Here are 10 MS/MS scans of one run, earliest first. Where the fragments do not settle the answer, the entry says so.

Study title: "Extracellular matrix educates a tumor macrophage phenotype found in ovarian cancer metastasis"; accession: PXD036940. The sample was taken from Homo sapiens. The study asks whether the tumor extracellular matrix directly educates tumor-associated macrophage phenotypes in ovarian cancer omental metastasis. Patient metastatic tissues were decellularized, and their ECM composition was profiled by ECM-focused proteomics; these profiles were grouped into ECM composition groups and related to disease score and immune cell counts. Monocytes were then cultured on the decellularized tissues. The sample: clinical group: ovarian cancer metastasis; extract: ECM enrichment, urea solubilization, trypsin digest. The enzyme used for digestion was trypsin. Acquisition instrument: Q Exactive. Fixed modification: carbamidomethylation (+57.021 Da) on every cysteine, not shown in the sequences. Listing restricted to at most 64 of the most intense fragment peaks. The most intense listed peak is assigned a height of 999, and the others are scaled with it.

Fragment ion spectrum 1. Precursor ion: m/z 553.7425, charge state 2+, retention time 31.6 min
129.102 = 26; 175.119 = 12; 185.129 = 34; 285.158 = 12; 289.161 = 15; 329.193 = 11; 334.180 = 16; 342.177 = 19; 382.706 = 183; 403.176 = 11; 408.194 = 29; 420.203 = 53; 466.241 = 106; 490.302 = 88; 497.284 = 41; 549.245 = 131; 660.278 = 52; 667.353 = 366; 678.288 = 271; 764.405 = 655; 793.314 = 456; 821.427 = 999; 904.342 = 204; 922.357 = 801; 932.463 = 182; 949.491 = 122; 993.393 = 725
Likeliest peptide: LAEDEEMNR [99%]
Molecular formula: C43H71N13O19S; Monoisotopic mass: 1105.4710 Da; Precursor error: -0.5 ppm; Observed mass: 1105.470 Da; Termini: one end was not made by the enzyme; Order not shown by the fragments: none
Peak annotations: y1 175.119, b2 185.129, y2 289.161, y3-NH3 403.176, y3 420.203, y4 549.245, y5-H2O 660.278, y5 678.288, y6 793.314, y7-H2O 904.342, y7 922.357, y8 993.393

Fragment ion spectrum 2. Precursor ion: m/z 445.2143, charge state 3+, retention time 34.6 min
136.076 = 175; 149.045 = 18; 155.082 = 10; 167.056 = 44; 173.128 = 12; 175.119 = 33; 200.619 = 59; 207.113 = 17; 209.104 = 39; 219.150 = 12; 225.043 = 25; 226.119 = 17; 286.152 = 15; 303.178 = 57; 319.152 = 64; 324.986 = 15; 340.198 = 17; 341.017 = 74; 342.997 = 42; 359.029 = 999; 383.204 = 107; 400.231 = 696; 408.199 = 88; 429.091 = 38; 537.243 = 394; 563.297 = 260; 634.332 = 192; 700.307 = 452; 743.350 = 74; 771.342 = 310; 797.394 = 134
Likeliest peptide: HAQAQ[Deamidated]YAYPGAR [98%]
Molecular formula: C59H84N18O18; Monoisotopic mass: 1332.6211 Da; Precursor error: -0.0 ppm; Taxon: Homo sapiens; Observed mass: 1332.621 Da; Order not shown by the fragments: H1-A2, Q3-A4, G10-A11
Peak annotations: imm(Y) 136.076, int. PG 155.082, y1 175.119, y4++ 200.619, b2 209.104, int. PGA 226.119, y3-NH3 286.152, y3 303.178, b3-H2O 319.152, y4-NH3 383.204, y4 400.231, b4 408.199, b5 537.243, y5 563.297, y6 634.332, b6 700.307, a7 743.350, b7 771.342, y7 797.394

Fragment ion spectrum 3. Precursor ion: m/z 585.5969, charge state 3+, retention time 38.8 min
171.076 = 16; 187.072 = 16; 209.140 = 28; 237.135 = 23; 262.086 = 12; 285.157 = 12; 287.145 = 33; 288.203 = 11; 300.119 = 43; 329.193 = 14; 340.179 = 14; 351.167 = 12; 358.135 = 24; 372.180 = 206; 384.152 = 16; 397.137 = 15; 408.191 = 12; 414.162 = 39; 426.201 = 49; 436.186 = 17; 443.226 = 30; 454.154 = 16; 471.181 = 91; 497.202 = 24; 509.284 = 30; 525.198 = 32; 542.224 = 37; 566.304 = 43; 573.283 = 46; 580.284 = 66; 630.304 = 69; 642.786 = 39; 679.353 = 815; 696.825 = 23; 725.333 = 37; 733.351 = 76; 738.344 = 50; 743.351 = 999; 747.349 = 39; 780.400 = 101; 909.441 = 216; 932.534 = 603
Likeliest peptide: GENGLP[Oxidation]GENGAP[Oxidation]GPM[Oxidation]GPR [30%] / GENGLP[Oxidation]GENGAP[Oxidation]GP[Oxidation]MGPR [5%]
The site of the modification is ambiguous.
Observed mass: 1753.769 Da
Peak annotations under the best match: b2 187.072, int. NGL 285.157, y5++ 287.145, int. P[Oxidation]GE 300.119, y3 329.193, y7-CH4SO++ 340.179, b4 358.135, y7++ 372.180, int. P[Oxidation]GEN 414.162, int. P[Oxidation]GENG 471.181, y5-CH4SO 509.284, int. P[Oxidation]GENGA 542.224, y6-CH4SO 566.304, y5 573.283, y6 630.304, y13++ 642.786, y7-CH4SO 679.353, y7 743.351

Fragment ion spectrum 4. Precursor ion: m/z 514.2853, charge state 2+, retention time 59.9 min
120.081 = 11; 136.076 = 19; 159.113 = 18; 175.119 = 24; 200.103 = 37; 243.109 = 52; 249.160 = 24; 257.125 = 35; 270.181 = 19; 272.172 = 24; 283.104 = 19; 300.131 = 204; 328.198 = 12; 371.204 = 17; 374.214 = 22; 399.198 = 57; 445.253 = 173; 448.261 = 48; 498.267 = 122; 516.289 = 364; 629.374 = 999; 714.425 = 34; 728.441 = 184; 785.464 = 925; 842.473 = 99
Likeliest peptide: [Carbamyl]-AQGVLAAQAR [85%]
Molecular formula: C42H74N16O14; Monoisotopic mass: 1026.5570 Da; Precursor error: -1.0 ppm; Taxon: Homo sapiens; Observed mass: 1026.556 Da; Order not shown by the fragments: A1-Q2, Q8-A9
Peak annotations: y1 175.119, int. AQ 200.103, b2 243.109, int. GVL 270.181, b3-NH3 283.104, b3 300.131, a4 371.204, y3 374.214, b4 399.198, y4 445.253, y5 516.289, y6 629.374, y7 728.441, y8 785.464

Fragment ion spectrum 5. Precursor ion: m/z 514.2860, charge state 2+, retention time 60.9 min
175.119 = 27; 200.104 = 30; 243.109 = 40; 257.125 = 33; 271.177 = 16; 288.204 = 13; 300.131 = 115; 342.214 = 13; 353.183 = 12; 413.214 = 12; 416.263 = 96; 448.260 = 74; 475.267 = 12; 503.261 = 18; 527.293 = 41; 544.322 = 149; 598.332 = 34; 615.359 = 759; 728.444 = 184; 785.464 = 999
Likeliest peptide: [Carbamyl]-AQGIAQGAIR [90%]
Molecular formula: C42H74N16O14; Monoisotopic mass: 1026.5570 Da; Precursor error: +0.4 ppm; Taxon: Homo sapiens; Observed mass: 1026.557 Da; Order not shown by the fragments: A1-Q2, G7-A8
Peak annotations: y1 175.119, int. AQ 200.104, b2 243.109, int. AQG 257.125, y2-NH3 271.177, y2 288.204, b3 300.131, y3-NH3 342.214, b4 413.214, y4 416.263, y5-NH3 527.293, y5 544.322, y6-NH3 598.332, y6 615.359, y7 728.444, y8 785.464

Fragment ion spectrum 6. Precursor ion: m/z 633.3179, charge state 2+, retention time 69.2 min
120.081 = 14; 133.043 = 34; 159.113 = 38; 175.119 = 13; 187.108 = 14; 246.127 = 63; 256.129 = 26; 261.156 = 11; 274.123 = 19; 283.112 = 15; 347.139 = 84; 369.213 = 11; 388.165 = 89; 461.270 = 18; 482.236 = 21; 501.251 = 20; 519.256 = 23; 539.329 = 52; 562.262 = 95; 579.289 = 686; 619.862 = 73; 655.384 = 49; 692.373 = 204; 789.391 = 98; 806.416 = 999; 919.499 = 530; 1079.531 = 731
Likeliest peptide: SVCINLPGSYR [99%]
Molecular formula: C54H88N16O17S; Monoisotopic mass: 1264.6234 Da; Precursor error: -1.7 ppm; Taxon: Homo sapiens; Observed mass: 1264.621 Da; Termini: one end was not made by the enzyme; Order not shown by the fragments: S1-V2, G8-Y10
Peak annotations: imm(C(cam)) 133.043, a2 159.113, y1 175.119, b2 187.108, int. CI-CO 246.127, int. CI 274.123, b3 347.139, int. CIN 388.165, y4 482.236, int. CINL 501.251, y5-NH3 562.262, y5 579.289, y6 692.373, y7-NH3 789.391, y7 806.416, y8 919.499, y9 1079.531

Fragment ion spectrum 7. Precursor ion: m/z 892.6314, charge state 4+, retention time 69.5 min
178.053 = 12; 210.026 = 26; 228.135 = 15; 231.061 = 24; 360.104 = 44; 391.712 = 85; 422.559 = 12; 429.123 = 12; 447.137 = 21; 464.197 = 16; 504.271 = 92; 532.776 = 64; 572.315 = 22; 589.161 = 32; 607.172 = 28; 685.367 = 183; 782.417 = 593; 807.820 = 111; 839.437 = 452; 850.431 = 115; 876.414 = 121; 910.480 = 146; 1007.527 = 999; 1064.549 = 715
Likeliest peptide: DDESCPDLPHSCSCSETNEVALGPAGPP[Oxidation]GGP[Oxidation]GLR [40%]
Observed mass: 3566.496 Da
Peak annotations: b2 231.061, b3 360.104, y8++ 391.712, b4-H2O 429.123, b4 447.137, y11++ 504.271, y12++ 532.776, y6 572.315, b5-H2O 589.161, b5 607.172, y7 685.367, y8 782.417, y9 839.437, y10 910.480, y11 1007.527, y12 1064.549

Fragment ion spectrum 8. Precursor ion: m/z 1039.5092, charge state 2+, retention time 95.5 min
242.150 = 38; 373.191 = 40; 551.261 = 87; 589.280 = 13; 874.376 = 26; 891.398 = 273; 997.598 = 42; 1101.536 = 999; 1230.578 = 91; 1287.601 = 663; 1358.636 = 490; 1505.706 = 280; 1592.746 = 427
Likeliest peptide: IQMLSFAGEPLPQN[Deamidated]SSMAR [75%] / IQMLSFAGEPLPQ[Deamidated]NSSMAR [20%]
The site of the modification is ambiguous.
Taxon: Homo sapiens; Observed mass: 2077.004 Da
Peak annotations under the best match: b2 242.150, b3 373.191, y5 551.261, y8-NH3 874.376, y8 891.398, y10 1101.536, y11 1230.578, y12 1287.601, y13 1358.636, y14 1505.706, y15 1592.746

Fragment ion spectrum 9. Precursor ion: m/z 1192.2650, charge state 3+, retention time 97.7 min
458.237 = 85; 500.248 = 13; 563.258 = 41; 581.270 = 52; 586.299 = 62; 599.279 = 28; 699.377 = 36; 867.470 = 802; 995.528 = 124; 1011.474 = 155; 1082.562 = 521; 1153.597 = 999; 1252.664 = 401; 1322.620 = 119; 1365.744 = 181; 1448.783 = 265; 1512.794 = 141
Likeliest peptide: TAGPQGSPLSDPDVQITGNNIM[Oxidation]LVASQPALQGPER [90%]
Molecular formula: C151H248N44O54S; Monoisotopic mass: 3573.7733 Da; Precursor error: -0.0 ppm; Taxon: Homo sapiens; Observed mass: 3573.773 Da; Termini: one end was not made by the enzyme; Order not shown by the fragments: T1-S7, P8-D11, P12-V14, Q15-I21, P28-A29, G32-R35
Peak annotations: y4 458.237, b7-H2O 581.270, y5 586.299, b7 599.279, y6 699.377, y8 867.470, y9 995.528, b11 1011.474, y10 1082.562, y11 1153.597, y12 1252.664, b14 1322.620, y13 1365.744, y14-CH4SO 1448.783, y14 1512.794

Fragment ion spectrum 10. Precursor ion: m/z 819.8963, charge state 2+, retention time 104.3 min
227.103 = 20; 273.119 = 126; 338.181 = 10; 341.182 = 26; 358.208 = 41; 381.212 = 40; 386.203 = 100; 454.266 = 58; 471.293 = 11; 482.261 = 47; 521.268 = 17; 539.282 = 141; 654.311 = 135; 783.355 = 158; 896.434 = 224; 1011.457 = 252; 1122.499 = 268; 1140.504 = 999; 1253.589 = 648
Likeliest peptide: TGNLIEDIEDGTFSK [99%]
Molecular formula: C70H111N17O28; Monoisotopic mass: 1637.7784 Da; Precursor error: -0.2 ppm; Taxon: Homo sapiens; Observed mass: 1637.778 Da; Termini: one end was not made by the enzyme; Order not shown by the fragments: T1-N3, F13-K15
Peak annotations: b3 273.119, a4 358.208, y3 381.212, b4 386.203, y4 482.261, y5-H2O 521.268, y5 539.282, y6 654.311, y7 783.355, y8 896.434, y9 1011.457, y10-H2O 1122.499, y10 1140.504, y11 1253.589